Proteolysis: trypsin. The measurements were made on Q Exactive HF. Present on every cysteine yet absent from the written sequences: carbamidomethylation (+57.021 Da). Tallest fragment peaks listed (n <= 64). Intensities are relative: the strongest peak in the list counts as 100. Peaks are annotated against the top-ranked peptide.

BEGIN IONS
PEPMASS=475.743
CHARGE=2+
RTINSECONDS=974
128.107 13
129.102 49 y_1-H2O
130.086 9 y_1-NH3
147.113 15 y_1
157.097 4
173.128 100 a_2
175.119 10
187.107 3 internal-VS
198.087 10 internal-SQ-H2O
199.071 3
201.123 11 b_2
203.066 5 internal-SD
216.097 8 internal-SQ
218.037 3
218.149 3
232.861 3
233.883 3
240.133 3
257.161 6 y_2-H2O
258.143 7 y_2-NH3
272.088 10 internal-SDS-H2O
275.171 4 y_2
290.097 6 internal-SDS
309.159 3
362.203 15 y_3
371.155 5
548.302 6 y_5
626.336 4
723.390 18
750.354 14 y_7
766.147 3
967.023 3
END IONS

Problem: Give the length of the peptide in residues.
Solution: It contains 9 residues.

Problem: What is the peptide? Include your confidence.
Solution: TVSDSVSQK
ID confidence: high, 99%

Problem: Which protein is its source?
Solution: Translation initiation factor IF-2 (infB, B4F2B9, Proteus mirabilis), residues 32 to 40.